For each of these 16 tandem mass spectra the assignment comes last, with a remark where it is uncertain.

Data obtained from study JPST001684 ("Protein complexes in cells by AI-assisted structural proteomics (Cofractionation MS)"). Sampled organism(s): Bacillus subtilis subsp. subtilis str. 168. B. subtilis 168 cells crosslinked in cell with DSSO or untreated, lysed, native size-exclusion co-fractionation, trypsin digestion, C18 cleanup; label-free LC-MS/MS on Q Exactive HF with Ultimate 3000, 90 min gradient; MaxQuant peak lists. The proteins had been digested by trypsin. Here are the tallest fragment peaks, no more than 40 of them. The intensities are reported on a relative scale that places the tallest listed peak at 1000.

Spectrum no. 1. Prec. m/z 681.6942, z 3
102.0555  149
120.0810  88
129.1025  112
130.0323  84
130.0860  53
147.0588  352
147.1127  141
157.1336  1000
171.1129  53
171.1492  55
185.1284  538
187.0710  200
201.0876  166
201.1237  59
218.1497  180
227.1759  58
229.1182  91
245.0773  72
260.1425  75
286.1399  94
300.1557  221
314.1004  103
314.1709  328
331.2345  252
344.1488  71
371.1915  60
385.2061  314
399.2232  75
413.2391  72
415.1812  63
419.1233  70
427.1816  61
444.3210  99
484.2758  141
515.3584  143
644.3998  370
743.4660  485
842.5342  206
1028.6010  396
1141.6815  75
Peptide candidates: unknown
Neutral mass: 2042.061 Da

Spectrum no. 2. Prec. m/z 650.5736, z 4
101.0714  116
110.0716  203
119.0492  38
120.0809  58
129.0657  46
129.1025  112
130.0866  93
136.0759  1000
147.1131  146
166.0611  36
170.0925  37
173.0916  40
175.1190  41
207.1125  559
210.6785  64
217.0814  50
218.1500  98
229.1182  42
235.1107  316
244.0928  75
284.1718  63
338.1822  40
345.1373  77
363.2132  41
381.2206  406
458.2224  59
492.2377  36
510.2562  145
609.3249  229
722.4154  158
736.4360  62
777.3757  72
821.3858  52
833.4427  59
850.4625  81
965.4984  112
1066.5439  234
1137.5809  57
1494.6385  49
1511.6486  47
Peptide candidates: unassigned
Neutral mass: 2598.265 Da

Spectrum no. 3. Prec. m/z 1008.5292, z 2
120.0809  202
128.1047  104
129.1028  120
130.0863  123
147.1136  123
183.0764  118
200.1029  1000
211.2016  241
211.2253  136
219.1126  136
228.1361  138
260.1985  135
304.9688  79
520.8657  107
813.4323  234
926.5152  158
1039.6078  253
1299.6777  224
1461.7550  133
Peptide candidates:
1) AQLNQYMQLIEN(-nh3)DIVLK [speculative, 35%]
2) something unlisted [fair, 65%]
Neutral mass: 2015.044 Da
Fragment assignments: y1 +K = 147.1136; y2 +L = 260.1985; y7 = 813.4323; y8 +I = 926.5152; y9 +L = 1039.6078; y12 +YMQ = 1461.7550; b2 +AQ = 200.1029; y1-H2O = 129.1028; y1-NH3 = 130.0863; b2-NH3 = 183.0764; int. LN = 228.1361

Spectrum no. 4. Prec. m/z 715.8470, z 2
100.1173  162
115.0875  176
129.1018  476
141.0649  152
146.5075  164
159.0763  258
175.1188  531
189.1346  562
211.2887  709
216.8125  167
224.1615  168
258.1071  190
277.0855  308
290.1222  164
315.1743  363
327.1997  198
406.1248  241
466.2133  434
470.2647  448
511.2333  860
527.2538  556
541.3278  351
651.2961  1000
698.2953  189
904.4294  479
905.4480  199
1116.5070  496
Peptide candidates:
1) GTRPDTNE(me)EIER [speculative, 15%]
2) GTRPDTNEE(me)IER [speculative, 15%]
3) GTRPDTNEEIE(me)R [speculative, 15%]
4) something unlisted [tentative, 55%]
Localization is not certain.
Neutral mass: 1429.679 Da
Fragment assignments (top candidate): y1 +R = 175.1188; y7 = 904.4294; y9 +PD = 1116.5070; b2 +GT = 159.0763; b3 +R = 315.1743; b5 +PD = 527.2538; b2-H2O = 141.0649

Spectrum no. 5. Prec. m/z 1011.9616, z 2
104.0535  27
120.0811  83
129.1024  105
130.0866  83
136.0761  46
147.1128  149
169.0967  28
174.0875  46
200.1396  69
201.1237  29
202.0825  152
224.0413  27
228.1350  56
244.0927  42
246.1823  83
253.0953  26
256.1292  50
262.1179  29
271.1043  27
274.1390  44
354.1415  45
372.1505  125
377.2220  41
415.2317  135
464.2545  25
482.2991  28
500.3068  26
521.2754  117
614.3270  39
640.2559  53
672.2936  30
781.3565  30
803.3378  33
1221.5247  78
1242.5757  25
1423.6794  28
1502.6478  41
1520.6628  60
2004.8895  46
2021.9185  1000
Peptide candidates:
1) NSSTIDALSTMVMEGSMVK with a sodium ion in place of a proton (+21.982 Da) (unlocalised) [good, 90%]
Neutral mass: 2021.909 Da
Fragment assignments: y1 +K = 147.1128; y2 +V = 246.1823; y3 +M = 377.2220; y4 +S = 464.2545; y5 +G = 521.2754; y6 +E(na) = 672.2936; y7 +M = 803.3378; y11 = 1221.5247; y14 +DAL = 1520.6628; b2 +NS = 202.0825; b14 = 1502.6478; y1-H2O = 129.1024; y1-NH3 = 130.0866; b3-H2O = 271.1043; b4-H2O = 372.1505; a2 = 174.0875; M immonium = 104.0535

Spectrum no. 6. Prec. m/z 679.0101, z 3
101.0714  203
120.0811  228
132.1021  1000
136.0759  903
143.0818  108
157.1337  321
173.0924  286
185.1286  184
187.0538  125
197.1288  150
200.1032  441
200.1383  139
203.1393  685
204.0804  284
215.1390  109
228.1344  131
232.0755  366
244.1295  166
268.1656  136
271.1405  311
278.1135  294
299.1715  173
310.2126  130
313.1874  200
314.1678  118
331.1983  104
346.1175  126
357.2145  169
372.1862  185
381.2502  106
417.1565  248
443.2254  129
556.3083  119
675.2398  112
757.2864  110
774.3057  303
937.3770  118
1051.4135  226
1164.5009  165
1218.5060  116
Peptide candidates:
1) GC[+71.0371]NAE[+14.0157]DVYNLALITAAQAL [speculative, 25%]
2) GC[+71.0371]NAED[+14.0157]VYNLALITAAQAL [speculative, 10%]
3) something unlisted [fair, 65%]
Localization is not certain.
Neutral mass: 2034.008 Da
Fragment assignments (top candidate): y1 +L = 132.1021; y2 +A = 203.1393; y3 +Q = 331.1983; b2 +GC[+71.0371] = 232.0755; b3 +N = 346.1175; b4 +A = 417.1565; b6 +E[+14.0157]D = 675.2398; b7 +V = 774.3057; b8 +Y = 937.3770; b9 +N = 1051.4135; b10 +L = 1164.5009; y2-H2O = 185.1286; y3-H2O = 313.1874; y3-NH3 = 314.1678; y6-H2O = 556.3083; b7-NH3 = 757.2864; b11-NH3 = 1218.5060; a2 = 204.0804; int. AA = 143.0818; int. TA = 173.0924; int. IT-H2O = 197.1288; int. AQ = 200.1032; int. NL-CO = 200.1383; int. IT = 215.1390; int. NL = 228.1344; int. TAA = 244.1295; int. AAQ = 271.1405; int. YN = 278.1135; int. NLA = 299.1715; int. ITAA = 357.2145; int. TAAQ = 372.1862; Q immonium = 101.0714; Y immonium = 136.0759

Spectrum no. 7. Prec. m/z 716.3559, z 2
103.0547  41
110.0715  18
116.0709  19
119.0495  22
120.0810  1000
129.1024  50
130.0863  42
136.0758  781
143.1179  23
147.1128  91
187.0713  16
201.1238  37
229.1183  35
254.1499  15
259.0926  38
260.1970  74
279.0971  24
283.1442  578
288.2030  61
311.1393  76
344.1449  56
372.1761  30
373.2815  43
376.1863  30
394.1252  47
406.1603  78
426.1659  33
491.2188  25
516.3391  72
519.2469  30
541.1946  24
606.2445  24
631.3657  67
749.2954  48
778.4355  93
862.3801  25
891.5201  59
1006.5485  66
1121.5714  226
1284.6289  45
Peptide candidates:
1) FYDDLFDE(me)LLK [good, 90%]
PTMs: methylation on E8
Theoretical neutral mass: 1430.6969 Da
Precursor mass error: +0.2 ppm
Bonds covered: 10 of 10
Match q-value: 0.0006
Neutral mass: 1430.697 Da
Fragment assignments: y1 +K = 147.1128; y2 +L = 260.1970; y3 +L = 373.2815; y4 +E(me) = 516.3391; y5 +D = 631.3657; y6 +F = 778.4355; y7 +L = 891.5201; y8 +D = 1006.5485; y9 +D = 1121.5714; y10 +Y = 1284.6289; b2 +FY = 311.1393; b3 +D = 426.1659; b4 +D = 541.1946; y1-H2O = 129.1024; y1-NH3 = 130.0863; a2 = 283.1442; int. DL-CO = 201.1238; int. DL = 229.1183; int. DE(me) = 259.0926; int. YD = 279.0971; int. DDL = 344.1449; int. DE(me)L = 372.1761; int. DLF = 376.1863; int. YDD = 394.1252; int. FDE(me) = 406.1603; int. LFDE(me) = 519.2469; F immonium = 120.0810; Y immonium = 136.0758

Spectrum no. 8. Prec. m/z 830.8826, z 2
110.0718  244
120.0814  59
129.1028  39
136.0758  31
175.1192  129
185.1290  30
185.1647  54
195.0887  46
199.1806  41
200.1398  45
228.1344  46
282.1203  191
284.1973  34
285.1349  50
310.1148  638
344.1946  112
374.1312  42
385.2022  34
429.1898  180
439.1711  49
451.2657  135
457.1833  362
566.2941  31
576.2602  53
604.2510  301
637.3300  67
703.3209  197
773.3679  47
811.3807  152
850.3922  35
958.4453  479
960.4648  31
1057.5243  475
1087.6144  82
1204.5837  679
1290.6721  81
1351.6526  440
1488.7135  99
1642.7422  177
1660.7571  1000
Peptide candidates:
1) N[+0.9840]GHFFVFC[+71.0371]ADLYR [good, 90%]
Neutral mass: 1659.751 Da
Fragment assignments: y1 +R = 175.1192; y3 +LY = 451.2657; y4 +D = 566.2941; y5 +A = 637.3300; y6 +C[+71.0371] = 811.3807; y7 +F = 958.4453; y8 +V = 1057.5243; y9 +F = 1204.5837; y10 +F = 1351.6526; y11 +H = 1488.7135; y12 2+ +G = 773.3679; b3 +N[+0.9840]GH = 310.1148; b4 +F = 457.1833; b5 +F = 604.2510; b6 +V = 703.3209; b7 +F = 850.3922; b4-H2O = 439.1711; a3 = 282.1203; a4 = 429.1898; a5 = 576.2602; parent = 1660.7571; int. GH = 195.0887; int. HF = 285.1349; H immonium = 110.0718; F immonium = 120.0814; Y immonium = 136.0758

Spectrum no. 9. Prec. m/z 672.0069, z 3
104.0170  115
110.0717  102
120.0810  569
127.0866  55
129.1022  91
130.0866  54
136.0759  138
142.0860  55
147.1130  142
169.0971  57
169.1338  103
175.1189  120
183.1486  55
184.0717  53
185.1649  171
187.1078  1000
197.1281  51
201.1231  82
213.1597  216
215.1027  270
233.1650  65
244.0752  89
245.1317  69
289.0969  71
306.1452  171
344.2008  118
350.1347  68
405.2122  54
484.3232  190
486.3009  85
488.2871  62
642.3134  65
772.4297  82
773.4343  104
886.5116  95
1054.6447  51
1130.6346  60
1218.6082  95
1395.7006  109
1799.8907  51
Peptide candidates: not identified
Neutral mass: 2012.999 Da

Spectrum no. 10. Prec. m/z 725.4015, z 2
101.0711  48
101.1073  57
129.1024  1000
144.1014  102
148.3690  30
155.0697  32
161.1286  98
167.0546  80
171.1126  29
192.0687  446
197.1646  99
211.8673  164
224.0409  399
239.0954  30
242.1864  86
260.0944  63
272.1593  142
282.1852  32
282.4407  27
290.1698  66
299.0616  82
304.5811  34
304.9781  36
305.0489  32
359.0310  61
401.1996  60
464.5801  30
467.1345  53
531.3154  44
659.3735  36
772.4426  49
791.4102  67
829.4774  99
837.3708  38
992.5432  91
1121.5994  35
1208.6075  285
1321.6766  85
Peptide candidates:
1) KLSEYGLQLQE(me)K [fair, 70%]
2) KLSEYGLQLQEK(me) [speculative, 20%]
Localization is not certain.
Neutral mass: 1448.788 Da
Fragment assignments (top candidate): y2 +E(me)K = 290.1698; y4 +LQ = 531.3154; y5 +Q = 659.3735; y6 +L = 772.4426; y7 +G = 829.4774; y8 +Y = 992.5432; y9 +E = 1121.5994; y10 +S = 1208.6075; y11 +L = 1321.6766; b2 +KL = 242.1864; y1-H2O = 129.1024; y2-H2O = 272.1593; y3-NH3 = 401.1996; a1 = 101.1073; Q immonium = 101.0711

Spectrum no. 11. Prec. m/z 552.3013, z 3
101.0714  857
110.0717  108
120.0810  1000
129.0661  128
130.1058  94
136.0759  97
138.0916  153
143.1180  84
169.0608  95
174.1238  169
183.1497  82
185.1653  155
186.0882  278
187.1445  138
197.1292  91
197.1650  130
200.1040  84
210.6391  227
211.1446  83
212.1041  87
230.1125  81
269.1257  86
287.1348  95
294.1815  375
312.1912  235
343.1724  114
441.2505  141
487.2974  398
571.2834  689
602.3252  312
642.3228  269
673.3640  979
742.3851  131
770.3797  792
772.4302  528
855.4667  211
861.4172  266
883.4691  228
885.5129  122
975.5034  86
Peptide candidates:
1) RADLDAQLVADNIAR(me) [fair, 75%]
2) RADLDAQLVAD(me)NIAR [speculative, 10%]
3) something unlisted [speculative, 15%]
Localization is not certain.
Neutral mass: 1653.882 Da
Fragment assignments (top candidate): y4 = 487.2974; y5 +D = 602.3252; y6 +A = 673.3640; y7 +V = 772.4302; y8 +L = 885.5129; b3 +RAD = 343.1724; b5 +LD = 571.2834; b6 +A = 642.3228; b7 +Q = 770.3797; b8 +L = 883.4691; a7 = 742.3851; a8 = 855.4667; int. AQ = 200.1040; Q immonium = 101.0714

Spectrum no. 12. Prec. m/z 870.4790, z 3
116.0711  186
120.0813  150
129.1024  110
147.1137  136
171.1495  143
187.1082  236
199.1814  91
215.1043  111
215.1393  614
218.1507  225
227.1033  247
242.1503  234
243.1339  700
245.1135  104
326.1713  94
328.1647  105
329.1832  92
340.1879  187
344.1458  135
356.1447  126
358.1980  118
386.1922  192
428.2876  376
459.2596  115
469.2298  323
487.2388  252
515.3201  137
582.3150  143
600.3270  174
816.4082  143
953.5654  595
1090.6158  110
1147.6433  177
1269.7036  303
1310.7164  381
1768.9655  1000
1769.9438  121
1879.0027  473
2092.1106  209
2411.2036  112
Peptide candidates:
1) IEE(me)TLIQPTFIYGHPVEISPLAK [good, 90%]
PTMs: methylation on E3
Theoretical neutral mass: 2608.4152 Da
Precursor mass error: -0.0 ppm
Bonds covered: 13 of 22
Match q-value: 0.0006
Neutral mass: 2608.415 Da
Fragment assignments: y1 +K = 147.1137; y2 +A = 218.1507; y4 +PL = 428.2876; y5 +S = 515.3201; y9 = 953.5654; y10 +H = 1090.6158; y11 +G = 1147.6433; y12 +Y = 1310.7164; y16 = 1768.9655; b2 +IE = 243.1339; b3 +E(me) = 386.1922; b4 +T = 487.2388; b5 +L = 600.3270; y1-H2O = 129.1024; y17-H2O = 1879.0027; b4-H2O = 469.2298; b5-H2O = 582.3150; a2 = 215.1393; a3 = 358.1980; int. E(me)T-H2O = 227.1033; int. IQ = 242.1503; int. E(me)T = 245.1135; int. PVE = 326.1713; int. PTFI = 459.2596; F immonium = 120.0813

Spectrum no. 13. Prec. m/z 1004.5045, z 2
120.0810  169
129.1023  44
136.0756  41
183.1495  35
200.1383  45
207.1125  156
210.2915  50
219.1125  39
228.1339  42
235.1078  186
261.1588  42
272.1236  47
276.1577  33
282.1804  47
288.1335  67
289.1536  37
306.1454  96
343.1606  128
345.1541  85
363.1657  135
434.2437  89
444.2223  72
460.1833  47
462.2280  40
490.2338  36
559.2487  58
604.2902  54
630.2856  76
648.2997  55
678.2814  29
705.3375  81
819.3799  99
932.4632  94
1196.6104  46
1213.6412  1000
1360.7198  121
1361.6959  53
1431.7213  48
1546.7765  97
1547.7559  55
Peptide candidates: unassigned
Neutral mass: 2006.994 Da

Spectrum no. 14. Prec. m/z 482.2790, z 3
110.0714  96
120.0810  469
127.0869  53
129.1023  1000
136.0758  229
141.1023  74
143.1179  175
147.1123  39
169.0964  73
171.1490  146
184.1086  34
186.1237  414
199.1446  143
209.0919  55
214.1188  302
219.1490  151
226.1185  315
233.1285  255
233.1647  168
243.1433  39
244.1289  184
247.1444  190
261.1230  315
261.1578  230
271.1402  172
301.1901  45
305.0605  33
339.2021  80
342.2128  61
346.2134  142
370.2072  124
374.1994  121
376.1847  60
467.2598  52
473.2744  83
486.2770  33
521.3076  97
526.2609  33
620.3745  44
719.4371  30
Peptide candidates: unidentified
Neutral mass: 1443.815 Da

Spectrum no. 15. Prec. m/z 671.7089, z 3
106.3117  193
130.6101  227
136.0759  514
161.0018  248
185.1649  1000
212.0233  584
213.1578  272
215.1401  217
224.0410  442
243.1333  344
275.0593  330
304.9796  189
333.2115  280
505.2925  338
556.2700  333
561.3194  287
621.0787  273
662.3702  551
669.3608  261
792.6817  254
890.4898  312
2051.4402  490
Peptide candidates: no reliable match
Neutral mass: 2012.105 Da

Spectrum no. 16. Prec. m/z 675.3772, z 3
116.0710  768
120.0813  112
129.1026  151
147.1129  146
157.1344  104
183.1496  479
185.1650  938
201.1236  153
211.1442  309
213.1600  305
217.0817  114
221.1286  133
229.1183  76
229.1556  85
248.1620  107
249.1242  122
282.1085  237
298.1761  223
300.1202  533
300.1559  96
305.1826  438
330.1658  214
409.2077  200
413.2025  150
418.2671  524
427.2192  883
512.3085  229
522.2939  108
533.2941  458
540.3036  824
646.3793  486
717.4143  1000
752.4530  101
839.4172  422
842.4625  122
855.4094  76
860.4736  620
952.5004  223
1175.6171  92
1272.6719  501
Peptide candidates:
1) IVPISEIPSDLE(me)AIDIGTK [good, 90%]
PTMs: methylation on E12
Theoretical neutral mass: 2023.1089 Da
Precursor mass error: +0.4 ppm
Bonds covered: 11 of 18
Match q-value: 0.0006
Neutral mass: 2023.110 Da
Fragment assignments: y1 +K = 147.1129; y2 +T = 248.1620; y3 +G = 305.1826; y4 +I = 418.2671; y5 +D = 533.2941; y6 +I = 646.3793; y7 +A = 717.4143; y8 +E(me) = 860.4736; y11 +SDL = 1175.6171; y12 +P = 1272.6719; b2 +IV = 213.1600; b7 = 752.4530; y1-H2O = 129.1026; y2-NH3 2+ = 116.0710; y4-NH3 2+ = 201.1236; y8-H2O = 842.4625; a2 = 185.1650; int. PI-CO = 183.1496; int. PI = 211.1442; int. SE = 217.0817; int. DL = 229.1183; int. PSD-H2O = 282.1085; int. PIS = 298.1761; int. PSD = 300.1202; int. AID = 300.1559; int. ISE = 330.1658; int. IPSD = 413.2025; int. PISE = 427.2192; int. PISEI = 540.3036